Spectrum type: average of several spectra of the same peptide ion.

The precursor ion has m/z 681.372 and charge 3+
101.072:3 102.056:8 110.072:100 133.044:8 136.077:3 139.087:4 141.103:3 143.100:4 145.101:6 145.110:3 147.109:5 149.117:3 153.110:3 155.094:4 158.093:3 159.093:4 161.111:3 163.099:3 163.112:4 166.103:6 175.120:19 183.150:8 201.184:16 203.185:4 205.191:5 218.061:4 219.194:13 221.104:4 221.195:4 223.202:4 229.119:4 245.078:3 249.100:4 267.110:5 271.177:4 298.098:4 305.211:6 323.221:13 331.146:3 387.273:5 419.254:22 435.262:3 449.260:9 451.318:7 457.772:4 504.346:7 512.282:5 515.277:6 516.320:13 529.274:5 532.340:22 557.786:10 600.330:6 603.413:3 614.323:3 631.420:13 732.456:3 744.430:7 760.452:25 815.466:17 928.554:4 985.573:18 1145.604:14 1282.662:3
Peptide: (+304.21)-NLVEHC(+57.02)GIALDEVLR - 0.99
PTMs: an iTRAQ 8-plex tag on the N-terminus and carbamidomethylation on C6
Formula: C81[13C]7H148N25[15N]O27S
Explained intensity: 70%
Order not shown by the fragments: L10-D11, V13-L14
Labelled peaks: 175.120 (y1), 387.273 (y3), 516.320 (y4), 744.430 (y6), 815.466 (y7), 928.554 (y8), 985.573 (y9), 1145.604 (y10), 1282.662 (y11), 419.254 (b1), 532.340 (b2), 631.420 (b3), 760.452 (b4), 449.260 (b5++), 529.274 (b6++), 557.786 (b7++), 614.323 (b8++), 158.093 (y1-NH3), 271.177 (y2-NH3), 504.346 (a2), 603.413 (a3), 732.456 (a4), 218.061 (int. C(+57.02)G), 229.119 (int. VE), 245.078 (int. DE), 249.100 (int. EH-H2O), 267.110 (int. EH), 298.098 (int. HC(+57.02)), 331.146 (int. C(+57.02)GI), 102.056 (immonium E), 110.072 (immonium H), 133.044 (immonium C(cam)), 305.211 (whole tag)

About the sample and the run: The analysed material came from Escherichia coli. Dissociation method: HCD.